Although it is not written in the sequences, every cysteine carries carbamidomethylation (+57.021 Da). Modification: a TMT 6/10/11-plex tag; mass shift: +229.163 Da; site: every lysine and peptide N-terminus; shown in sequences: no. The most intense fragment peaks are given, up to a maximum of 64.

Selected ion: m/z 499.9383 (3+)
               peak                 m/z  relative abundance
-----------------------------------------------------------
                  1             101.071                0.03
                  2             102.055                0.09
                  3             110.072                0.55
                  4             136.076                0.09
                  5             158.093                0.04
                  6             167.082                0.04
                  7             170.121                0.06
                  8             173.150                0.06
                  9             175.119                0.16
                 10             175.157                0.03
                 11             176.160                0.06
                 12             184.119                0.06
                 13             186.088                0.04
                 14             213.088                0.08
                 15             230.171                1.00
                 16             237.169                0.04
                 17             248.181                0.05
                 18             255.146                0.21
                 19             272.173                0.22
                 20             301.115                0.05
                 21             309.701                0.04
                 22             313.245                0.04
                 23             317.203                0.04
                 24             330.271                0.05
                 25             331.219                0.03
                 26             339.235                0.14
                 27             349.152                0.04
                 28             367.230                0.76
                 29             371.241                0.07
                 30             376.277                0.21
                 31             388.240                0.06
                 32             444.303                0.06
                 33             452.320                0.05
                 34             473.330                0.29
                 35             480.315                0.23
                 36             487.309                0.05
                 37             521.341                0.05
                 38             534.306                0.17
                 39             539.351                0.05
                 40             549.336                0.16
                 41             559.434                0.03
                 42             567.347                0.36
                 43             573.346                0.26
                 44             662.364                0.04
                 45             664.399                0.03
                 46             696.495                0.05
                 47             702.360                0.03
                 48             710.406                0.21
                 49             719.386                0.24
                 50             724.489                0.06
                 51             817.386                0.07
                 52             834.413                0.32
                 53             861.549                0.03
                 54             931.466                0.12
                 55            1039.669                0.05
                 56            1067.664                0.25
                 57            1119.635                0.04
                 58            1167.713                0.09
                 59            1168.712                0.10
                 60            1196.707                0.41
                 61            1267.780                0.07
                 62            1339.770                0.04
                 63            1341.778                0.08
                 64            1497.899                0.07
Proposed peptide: HLSPDGQYVPR (99%)
PTMs: only the fixed ones; Formula: C64[13C]4H105N18[15N]O19; Monoisotopic mass: 1496.7939 Da; Error: -0.5 ppm; From protein: Anterior gradient protein 2 homolog (AGR2, O95994); Residues: 117-127; Neutral mass: 1496.793 Da
Interpreted peaks: {"101.071": "Imm-Q", "110.072": "Imm-H", "136.076": "Imm-Y", "158.093": "y1-NH3", "175.119": "y1", "184.119": "b1++", "186.088": "int(GQ)", "213.088": "int(PD)", "230.171": "tag ion", "255.146": "y2-NH3", "272.173": "y2", "301.115": "int(DGQ)", "339.235": "a1", "349.152": "int(GQY)", "367.230": "b1", "371.241": "y3", "452.320": "a2", "480.315": "b2", "534.306": "y4", "539.351": "a3", "549.336": "b3-H2O", "567.347": "b3", "662.364": "y5", "664.399": "b4", "702.360": "y6-NH3", "719.386": "y6", "817.386": "y7-NH3", "834.413": "y7", "931.466": "y8"}

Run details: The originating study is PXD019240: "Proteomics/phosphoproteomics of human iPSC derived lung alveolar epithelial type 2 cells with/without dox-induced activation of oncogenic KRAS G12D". Sample origin: Homo sapiens. The sample: strain: iPSC line with NKX2-1 GFP and SFTPC tdTomato reporters; material: iPSC-derived alveolar epithelial type 2 cells; genotype: doxycycline-inducible KRAS G12D in AAVS1; extract: whole proteome; tmt mix: doxycycline vs vehicle. enzyme=trypsin. Mass spectrometer: Q Exactive HF-X. Multiply charged fragments may be listed at their singly charged m/z, since the data were charge-deconvoluted.